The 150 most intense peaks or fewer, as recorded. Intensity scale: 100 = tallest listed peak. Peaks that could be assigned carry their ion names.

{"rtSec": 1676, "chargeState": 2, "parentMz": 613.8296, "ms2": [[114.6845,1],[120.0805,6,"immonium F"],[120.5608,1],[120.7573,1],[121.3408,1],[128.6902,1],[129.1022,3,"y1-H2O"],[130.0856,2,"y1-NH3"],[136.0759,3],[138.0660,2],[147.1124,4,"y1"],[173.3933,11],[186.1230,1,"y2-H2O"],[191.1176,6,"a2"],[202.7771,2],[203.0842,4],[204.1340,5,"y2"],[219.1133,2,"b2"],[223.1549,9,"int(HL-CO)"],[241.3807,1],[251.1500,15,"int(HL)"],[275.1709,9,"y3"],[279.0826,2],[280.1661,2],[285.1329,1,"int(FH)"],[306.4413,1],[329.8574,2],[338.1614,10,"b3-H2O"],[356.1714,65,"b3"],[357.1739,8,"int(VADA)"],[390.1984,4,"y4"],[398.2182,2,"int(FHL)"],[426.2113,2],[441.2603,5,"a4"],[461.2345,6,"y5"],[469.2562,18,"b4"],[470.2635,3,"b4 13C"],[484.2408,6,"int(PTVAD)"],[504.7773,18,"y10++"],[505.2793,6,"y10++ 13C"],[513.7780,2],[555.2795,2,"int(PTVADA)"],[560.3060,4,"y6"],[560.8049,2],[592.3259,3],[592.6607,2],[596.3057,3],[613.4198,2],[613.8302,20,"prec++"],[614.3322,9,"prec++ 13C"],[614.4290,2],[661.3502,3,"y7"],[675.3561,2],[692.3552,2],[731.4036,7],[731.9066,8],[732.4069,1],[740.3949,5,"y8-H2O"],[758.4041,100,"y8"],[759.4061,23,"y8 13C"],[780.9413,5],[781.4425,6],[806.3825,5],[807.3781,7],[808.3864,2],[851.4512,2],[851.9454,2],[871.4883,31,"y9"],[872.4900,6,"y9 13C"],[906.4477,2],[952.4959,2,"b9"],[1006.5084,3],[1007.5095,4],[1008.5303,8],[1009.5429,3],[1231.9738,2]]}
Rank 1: AFHLPTVADAGK
Confidence in the match: 99%
Modified residues: none | Error: -0.7 ppm | Cleavages seen: 10 of 11 | Source protein: Uncharacterized protein (FEAC_09450, A0A0D8FVC6) | Location: 658-669 | Taxon: Ferrimicrobium acidiphilum | Precursor neutral mass: 1225.645 Da | Order taken from the database: A1-F2

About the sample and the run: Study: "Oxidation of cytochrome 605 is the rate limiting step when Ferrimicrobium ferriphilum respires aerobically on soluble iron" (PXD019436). The sample derives from Ferrimicrobium acidiphilum DSM 19497. The study asks which respiratory proteins let the acidophilic actinobacterium Ferrimicrobium acidiphilum oxidise extracellular ferrous iron, combining in situ absorbance kinetics on intact cells with genomic and proteomic analysis. For the proteome, a single cell pellet was digested and fractionated offline into 12 fractions, each analysed by LC-MS/MS. Recorded for this sample: run type: fraction series; strain: DSM 19497; material: cells; fraction: basic reverse phase fraction 10. Proteolysis: trypsin. The measurements used Orbitrap Fusion as the mass spectrometer and HCD for fragmentation.